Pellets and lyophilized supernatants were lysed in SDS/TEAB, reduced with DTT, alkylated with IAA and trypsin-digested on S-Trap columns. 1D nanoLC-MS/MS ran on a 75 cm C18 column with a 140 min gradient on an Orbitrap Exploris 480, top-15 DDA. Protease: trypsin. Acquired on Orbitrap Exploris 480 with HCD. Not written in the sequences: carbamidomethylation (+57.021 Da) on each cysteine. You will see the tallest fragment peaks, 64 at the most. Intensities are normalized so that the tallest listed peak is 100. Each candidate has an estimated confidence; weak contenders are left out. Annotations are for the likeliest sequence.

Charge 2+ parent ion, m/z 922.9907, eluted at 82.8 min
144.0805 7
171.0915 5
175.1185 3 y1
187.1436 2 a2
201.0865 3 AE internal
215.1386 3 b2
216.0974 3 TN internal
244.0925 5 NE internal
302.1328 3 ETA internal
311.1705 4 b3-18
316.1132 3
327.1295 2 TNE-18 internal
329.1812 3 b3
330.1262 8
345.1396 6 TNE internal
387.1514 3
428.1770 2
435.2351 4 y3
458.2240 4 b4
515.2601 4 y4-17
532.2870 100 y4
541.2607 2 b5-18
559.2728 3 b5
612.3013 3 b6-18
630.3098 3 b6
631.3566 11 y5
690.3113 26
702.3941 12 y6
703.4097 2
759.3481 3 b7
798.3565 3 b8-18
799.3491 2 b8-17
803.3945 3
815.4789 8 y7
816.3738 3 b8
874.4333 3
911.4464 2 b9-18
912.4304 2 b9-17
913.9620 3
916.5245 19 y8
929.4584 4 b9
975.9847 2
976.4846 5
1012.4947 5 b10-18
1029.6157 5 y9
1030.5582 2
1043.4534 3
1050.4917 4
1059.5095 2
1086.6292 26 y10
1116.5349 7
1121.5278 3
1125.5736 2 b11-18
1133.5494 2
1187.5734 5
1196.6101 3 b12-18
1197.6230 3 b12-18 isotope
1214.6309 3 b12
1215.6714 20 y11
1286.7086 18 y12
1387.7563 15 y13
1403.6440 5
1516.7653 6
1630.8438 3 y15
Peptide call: ITNETAEGLTLAVPPYR
Confidence: 99%
Chemical formula: C82H133N21O27; Theoretical neutral mass: 1843.9680 Da; Precursor error: -0.6 ppm; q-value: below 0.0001; Neutral mass: 1843.967 Da; Order not fixed by the main ion series: I1-T2, P15-Y16